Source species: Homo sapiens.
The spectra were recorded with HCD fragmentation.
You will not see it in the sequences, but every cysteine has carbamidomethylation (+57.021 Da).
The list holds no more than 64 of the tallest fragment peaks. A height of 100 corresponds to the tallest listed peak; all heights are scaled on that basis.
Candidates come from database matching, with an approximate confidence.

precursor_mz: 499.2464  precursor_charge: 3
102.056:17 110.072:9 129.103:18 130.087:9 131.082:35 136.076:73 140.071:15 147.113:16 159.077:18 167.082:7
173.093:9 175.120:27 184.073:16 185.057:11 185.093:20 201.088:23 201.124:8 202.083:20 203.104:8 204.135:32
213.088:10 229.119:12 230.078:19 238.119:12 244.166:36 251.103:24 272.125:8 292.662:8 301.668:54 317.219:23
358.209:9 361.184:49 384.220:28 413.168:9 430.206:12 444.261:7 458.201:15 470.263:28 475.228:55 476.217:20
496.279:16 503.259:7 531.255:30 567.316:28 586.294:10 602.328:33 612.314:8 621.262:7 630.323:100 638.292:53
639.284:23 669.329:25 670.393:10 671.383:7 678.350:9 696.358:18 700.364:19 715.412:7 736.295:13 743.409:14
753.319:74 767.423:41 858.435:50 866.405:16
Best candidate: SADRTVIDYNGER
How sure: almost certain, 99%
Close rivals: none found
Formula: C61H98N20O24
Calculated mass: 1494.7063 Da
Mass error: +7.4 ppm
Matched intensity: 53%
From protein: Protein disulfide-isomerase (P4HB, P07237)
Observed mass: 1494.717 Da
Peaks accounted for: 630.323 (b6) | 753.319 (y6) | 136.076 (imm(Y)) | 475.228 (y4) | 638.292 (y5) | 858.435 (b8) | 361.184 (y3) | 131.082 (a2) | 602.328 (a6) | 531.255 (b5) | 175.120 (y1) | 669.329 (y11 2+) | 159.077 (b2) | 102.056 (imm(E)) | 866.405 (y7) | 458.201 (y4-NH3) | 743.409 (b7) | 736.295 (y6-NH3) | 430.206 (b4) | 229.119 (int(ID)) | 238.119 (y4 2+) | 201.124 (int(TV)) | 612.314 (b6-H2O) | 621.262 (y5-NH3) | 715.412 (a7) | 503.259 (a5)